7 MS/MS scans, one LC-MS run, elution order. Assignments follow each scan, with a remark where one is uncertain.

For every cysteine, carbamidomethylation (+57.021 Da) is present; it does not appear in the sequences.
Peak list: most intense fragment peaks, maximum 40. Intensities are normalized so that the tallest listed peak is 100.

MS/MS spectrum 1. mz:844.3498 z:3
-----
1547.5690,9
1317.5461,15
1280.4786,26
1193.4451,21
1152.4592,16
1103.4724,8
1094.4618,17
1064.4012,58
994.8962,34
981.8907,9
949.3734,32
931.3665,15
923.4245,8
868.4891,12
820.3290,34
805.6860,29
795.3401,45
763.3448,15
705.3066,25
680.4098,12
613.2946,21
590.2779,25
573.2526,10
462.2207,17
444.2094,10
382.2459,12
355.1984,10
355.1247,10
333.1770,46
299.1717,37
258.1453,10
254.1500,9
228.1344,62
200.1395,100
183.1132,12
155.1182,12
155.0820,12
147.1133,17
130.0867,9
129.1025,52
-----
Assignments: 147.1133 = y1 +K, 333.1770 = y3 +GE, 462.2207 = y4 +E, 590.2779 = y5 +Q, 705.3066 = y6 +D, 820.3290 = y7 +D, 949.3734 = y8 +E, 1064.4012 = y9 +D, 1193.4451 = y10 +E, 1280.4786 = y11 +S, 1152.4592 = y21^2, 228.1344 = b2 +NL, 299.1717 = b3 +A, 680.4098 = b7, 868.4891 = b9 +TS, 129.1025 = y1-H2O, 130.0867 = y1-NH3, 258.1453 = y2-H2O, 444.2094 = y4-H2O, 573.2526 = y5-NH3, 931.3665 = y8-H2O, 1103.4724 = y21-H3PO4^2, 254.1500 = b5-NH3^2, 200.1395 = a2, 155.0820 = internal PG, 355.1984 = internal PGVT, 382.2459 = internal KPGV
Best hit: NLAKPGVTSTS(ph)DSEDEDDQEGEK, 55%; alternatively NLAKPGVTST(ph)SDSEDEDDQEGEK, 30%; alternatively NLAKPGVTS(ph)TSDSEDEDDQEGEK, 5%

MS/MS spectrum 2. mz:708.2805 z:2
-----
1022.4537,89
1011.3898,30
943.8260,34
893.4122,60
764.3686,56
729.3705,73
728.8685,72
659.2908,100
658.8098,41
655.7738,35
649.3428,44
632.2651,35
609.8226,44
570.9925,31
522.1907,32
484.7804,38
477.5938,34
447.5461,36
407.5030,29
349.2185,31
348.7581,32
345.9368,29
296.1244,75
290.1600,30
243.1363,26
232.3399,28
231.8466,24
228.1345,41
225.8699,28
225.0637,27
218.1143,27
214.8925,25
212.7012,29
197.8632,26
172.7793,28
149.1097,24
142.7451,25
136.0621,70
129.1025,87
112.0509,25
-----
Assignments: 649.3428 = y5, 764.3686 = y6 +D, 893.4122 = y7 +E, 1022.4537 = y8 +E, 296.1244 = b3-H3PO4, 659.2908 = p-H3PO4^2
Best hit: S(ph)PEEEDQQAFR, 85%; alternatively other, 15%
PTMs: phosphorylation on S1 | Elemental formula: C55H83N16O26P

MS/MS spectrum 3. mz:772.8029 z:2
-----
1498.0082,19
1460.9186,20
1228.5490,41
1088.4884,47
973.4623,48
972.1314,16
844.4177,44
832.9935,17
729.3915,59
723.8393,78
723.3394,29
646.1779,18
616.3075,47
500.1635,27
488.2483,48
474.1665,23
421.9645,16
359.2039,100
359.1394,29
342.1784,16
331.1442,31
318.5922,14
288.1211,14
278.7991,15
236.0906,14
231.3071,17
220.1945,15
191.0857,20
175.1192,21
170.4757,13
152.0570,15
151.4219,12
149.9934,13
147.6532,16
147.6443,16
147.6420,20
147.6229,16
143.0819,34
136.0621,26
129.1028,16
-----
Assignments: 175.1192 = y1 +R, 359.2039 = y3 +PS, 488.2483 = y4 +E, 616.3075 = y5 +Q, 729.3915 = y6 +L, 844.4177 = y7 +D, 973.4623 = y8 +E, 1088.4884 = y9 +D, 342.1784 = y3-NH3, 1228.5490 = y11-H3PO4, 359.1394 = b4-H3PO4, 474.1665 = b5-H3PO4, 191.0857 = a2
Best hit: SMS(ph)ADEDLQEPSR, 90%; alternatively S(ph)MSADEDLQEPSR, 5%
PTMs: phosphorylation on S3 | Elemental formula: C57H94N17O29PS

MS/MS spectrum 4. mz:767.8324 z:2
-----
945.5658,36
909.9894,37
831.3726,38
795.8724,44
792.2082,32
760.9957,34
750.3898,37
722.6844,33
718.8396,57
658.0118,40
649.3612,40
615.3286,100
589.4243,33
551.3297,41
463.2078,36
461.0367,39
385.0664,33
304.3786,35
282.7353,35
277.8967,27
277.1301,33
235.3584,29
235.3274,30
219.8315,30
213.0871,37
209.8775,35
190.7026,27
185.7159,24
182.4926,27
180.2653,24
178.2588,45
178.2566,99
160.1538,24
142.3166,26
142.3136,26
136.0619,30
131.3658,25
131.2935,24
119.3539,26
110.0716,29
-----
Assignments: no ion series assigned
Best hit: unassigned

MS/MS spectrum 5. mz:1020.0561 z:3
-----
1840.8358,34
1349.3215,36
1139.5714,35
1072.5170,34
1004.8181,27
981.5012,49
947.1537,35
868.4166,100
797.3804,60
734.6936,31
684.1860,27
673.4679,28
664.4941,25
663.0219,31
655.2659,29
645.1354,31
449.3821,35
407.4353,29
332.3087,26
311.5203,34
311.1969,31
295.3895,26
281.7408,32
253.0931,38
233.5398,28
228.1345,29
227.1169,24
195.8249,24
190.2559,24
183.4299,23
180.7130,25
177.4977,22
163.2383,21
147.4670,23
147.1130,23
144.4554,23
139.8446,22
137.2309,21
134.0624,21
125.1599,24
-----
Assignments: 147.1130 = y1 +K, 797.3804 = y9, 868.4166 = y10 +A, 981.5012 = y11 +L, 1139.5714 = y13 +AS
Best hit: DS(ph)QDTS(ph)AEQSDHDDEVASLASASGGFGSK, 15%; alternatively DS(ph)QDTSAEQS(ph)DHDDEVASLASASGGFGSK, 10%; alternatively DSQDTS(ph)AEQS(ph)DHDDEVASLASASGGFGSK, 10%; alternatively DSQDT(ph)SAEQS(ph)DHDDEVASLASASGGFGSK, 10%; alternatively other, 55%

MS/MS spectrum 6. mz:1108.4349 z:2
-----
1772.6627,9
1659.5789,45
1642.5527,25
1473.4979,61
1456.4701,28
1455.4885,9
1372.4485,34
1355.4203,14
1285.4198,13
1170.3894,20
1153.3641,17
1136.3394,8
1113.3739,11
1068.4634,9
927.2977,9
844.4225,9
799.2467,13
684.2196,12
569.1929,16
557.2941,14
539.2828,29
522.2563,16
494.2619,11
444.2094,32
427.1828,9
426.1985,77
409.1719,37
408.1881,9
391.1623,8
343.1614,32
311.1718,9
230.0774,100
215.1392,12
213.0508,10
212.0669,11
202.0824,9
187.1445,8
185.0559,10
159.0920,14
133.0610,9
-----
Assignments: no ion series assigned
Best hit: no peptide assigned

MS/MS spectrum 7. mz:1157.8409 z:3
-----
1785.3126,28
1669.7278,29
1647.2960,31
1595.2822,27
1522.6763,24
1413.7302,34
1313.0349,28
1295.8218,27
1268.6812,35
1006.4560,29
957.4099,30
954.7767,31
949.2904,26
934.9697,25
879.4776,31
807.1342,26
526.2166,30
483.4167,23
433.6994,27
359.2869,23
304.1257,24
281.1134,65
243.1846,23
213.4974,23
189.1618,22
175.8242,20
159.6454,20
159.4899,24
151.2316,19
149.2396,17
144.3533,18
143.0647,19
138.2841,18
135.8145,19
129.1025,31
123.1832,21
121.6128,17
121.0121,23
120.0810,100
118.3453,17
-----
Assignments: no ion series assigned
Best hit: unidentified

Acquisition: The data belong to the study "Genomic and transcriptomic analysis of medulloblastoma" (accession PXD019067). Organism: Mus musculus. Primary cerebellar neural progenitor cells, trypsin digestion, phosphopeptide analysis; nano-LC (EASY-nLC 1200, PepMap C18, 260 min gradient) on Orbitrap Fusion Lumos, data-dependent HCD MS/MS, label-free; PEAKS Studio 8.5. Sample conditions: material: cerebellar neural progenitor cells (primary culture); extract: phosphopeptides. For digestion, trypsin was used.